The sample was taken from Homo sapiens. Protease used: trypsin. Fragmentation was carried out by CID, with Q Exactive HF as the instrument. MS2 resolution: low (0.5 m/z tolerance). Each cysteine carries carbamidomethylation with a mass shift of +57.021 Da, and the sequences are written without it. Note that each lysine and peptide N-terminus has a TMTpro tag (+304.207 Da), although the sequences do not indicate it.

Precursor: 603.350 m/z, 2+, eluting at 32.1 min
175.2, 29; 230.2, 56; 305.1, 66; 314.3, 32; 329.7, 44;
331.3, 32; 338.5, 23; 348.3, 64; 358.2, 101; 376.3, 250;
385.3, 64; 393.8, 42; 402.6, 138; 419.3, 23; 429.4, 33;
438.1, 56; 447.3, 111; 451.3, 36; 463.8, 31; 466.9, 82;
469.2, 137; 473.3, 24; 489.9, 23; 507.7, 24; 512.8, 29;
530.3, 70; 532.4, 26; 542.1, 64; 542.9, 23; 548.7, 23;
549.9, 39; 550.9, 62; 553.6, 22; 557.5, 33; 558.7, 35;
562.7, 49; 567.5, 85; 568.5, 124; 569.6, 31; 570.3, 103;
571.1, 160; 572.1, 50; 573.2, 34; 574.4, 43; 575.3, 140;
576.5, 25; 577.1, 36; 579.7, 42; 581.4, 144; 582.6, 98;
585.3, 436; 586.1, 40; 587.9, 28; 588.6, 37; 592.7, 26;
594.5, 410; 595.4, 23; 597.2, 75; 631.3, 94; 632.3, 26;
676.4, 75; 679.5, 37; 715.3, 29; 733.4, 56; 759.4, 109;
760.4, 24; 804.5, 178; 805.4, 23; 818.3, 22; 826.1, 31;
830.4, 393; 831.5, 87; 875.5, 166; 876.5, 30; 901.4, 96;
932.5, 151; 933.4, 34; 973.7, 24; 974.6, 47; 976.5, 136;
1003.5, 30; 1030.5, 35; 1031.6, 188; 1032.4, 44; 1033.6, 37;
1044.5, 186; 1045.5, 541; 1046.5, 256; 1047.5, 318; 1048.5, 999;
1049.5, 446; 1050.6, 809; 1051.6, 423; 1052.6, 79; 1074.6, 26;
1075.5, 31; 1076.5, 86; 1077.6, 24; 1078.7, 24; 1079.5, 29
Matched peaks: 175.2 is y(1)+; 331.3 is y(3)+; 348.3 is a(1)+; 376.3 is b(1)+; 385.3 is y(4)-NH3+; 419.3 is a(2)+; 429.4 is b(2)-H2O+; 447.3 is b(2)+; 473.3 is y(5)+; 530.3 is y(6)+; 575.3 is b(3)+; 576.5 is b(3)+ M+1; 594.5 is precursor-H2O++; 631.3 is y(7)+; 632.3 is y(7)+ M+1; 676.4 is b(4)+; 733.4 is b(5)+; 759.4 is y(8)+; 760.4 is y(8)+ M+1; 804.5 is b(6)+; 805.4 is b(6)+ M+1; 830.4 is y(9)+; 831.5 is y(9)+ M+1; 875.5 is b(7)+; 876.5 is b(7)+ M+1; 932.5 is b(8)+; 933.4 is b(8)+ M+1; 1031.6 is b(9)+; 1032.4 is b(9)+ M+1
Putative peptide: AAQTGAAGVR
Match probability: 99%
Theoretical neutral mass: 1204.6849 Da
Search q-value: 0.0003
Taxon: Homo sapiens
Order not shown by the fragments: none